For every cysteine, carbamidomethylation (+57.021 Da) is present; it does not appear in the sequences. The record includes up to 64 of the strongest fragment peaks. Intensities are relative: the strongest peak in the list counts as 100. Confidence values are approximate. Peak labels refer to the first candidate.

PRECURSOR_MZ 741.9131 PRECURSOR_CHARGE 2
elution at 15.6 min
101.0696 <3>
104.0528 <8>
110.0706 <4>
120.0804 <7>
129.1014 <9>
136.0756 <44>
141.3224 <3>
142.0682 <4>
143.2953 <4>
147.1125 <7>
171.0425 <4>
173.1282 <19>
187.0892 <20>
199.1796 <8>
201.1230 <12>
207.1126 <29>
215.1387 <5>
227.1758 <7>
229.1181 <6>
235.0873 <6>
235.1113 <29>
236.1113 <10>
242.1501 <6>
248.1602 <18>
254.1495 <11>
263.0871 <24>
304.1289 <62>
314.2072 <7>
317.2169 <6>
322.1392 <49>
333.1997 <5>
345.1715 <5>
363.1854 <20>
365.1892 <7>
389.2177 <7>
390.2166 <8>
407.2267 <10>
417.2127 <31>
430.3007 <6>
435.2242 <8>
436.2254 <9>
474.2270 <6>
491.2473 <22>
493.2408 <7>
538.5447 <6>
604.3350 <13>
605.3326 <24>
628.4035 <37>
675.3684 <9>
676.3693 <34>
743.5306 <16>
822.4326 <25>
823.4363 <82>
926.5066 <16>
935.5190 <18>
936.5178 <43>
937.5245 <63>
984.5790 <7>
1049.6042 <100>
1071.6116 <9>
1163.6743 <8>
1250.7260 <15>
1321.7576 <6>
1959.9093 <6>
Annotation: y1 (147.1125); y2 (248.1602); y3 (363.1854); y4 (491.2473); y5 (604.3350); y6 (675.3684); y7 (822.4326); y8 (935.5190); b2 (235.1113); b3 (322.1392); b4 (435.2242); y1-H2O (129.1014); y3-H2O (345.1715); y4-NH3 (474.2270); b3-H2O (304.1289); b4-H2O (417.2127); a2 (207.1126); a4 (407.2267); internal-SII (314.2072); imm Q (101.0696); imm F (120.0804); imm Y (136.0756)
Best match: YASIILFALQDTK
How sure: almost certain, 99%
Lower-ranked matches: -
Formula: C70H111N15O20
Error: -0.9 ppm
Matched intensity: 39%
Cleavages seen: 11 of 12
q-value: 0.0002
Neutral mass: 1481.812 Da
Stretches of unproven order: Y1-A2

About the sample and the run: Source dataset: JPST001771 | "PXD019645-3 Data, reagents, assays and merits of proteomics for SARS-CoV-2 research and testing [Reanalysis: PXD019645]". Conditions of this sample: material: cells. Proteolysis: trypsin. Tandem mass spectra were obtained on Orbitrap Fusion Lumos.